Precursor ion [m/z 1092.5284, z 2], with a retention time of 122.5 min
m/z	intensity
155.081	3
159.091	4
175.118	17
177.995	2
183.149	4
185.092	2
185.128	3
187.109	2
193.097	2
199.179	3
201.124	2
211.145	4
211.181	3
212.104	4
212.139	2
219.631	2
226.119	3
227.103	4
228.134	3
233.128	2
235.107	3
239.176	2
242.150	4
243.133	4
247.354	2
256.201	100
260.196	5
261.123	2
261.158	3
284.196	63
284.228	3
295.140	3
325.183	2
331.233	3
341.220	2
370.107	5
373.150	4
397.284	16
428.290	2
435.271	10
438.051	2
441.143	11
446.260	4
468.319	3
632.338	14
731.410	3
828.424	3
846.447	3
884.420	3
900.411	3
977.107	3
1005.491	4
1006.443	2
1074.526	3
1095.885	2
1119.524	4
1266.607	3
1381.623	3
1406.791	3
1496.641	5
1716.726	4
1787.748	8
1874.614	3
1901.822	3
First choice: [+57.0215]-LLLAGYDDFNC[+57.0215]NVWDALK, 70%; else something unlisted, 30%
Measured neutral mass: 2183.042 Da
Peak labels:
155.081	3	?
159.091	4	immonium W
175.118	17	?
177.995	2	?
183.149	4	?
185.092	2	?
185.128	3	internal LA
187.109	2	?
193.097	2	?
199.179	3	?
201.124	2	?
211.145	4	?
211.181	3	?
212.104	4	?
212.139	2	?
219.631	2	?
226.119	3	?
227.103	4	?
228.134	3	?
233.128	2	?
235.107	3	?
239.176	2	?
242.150	4	internal LAG
243.133	4	?
247.354	2	?
256.201	100	a2
260.196	5	y2
261.123	2	?
261.158	3	?
284.196	63	b2
284.228	3	?
295.140	3	?
325.183	2	?
331.233	3	y3
341.220	2	?
370.107	5	?
373.150	4	internal WDA
397.284	16	b3
428.290	2	?
435.271	10	?
438.051	2	?
441.143	11	?
446.260	4	y4
468.319	3	b4
632.338	14	y5
731.410	3	y6
828.424	3	y7-NH3
846.447	3	?
884.420	3	?
900.411	3	?
977.107	3	?
1005.491	4	y8
1006.443	2	?
1074.526	3	?
1095.885	2	?
1119.524	4	y9
1266.607	3	y10
1381.623	3	y11
1406.791	3	?
1496.641	5	y12
1716.726	4	y14
1787.748	8	y15
1874.614	3	?
1901.822	3	?

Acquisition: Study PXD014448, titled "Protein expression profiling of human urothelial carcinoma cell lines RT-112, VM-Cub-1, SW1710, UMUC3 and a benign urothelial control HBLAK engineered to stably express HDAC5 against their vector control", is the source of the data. The sample derives from Homo sapiens. Experimental condition: strain: RT-112; material: cultured cells; genotype: HDAC5 overexpression (lentiviral); health: urothelial carcinoma; medium: DMEM GlutaMAX with 10% fetal calf serum. Digestion protease: trypsin. Run on Q Exactive, fragmented with HCD.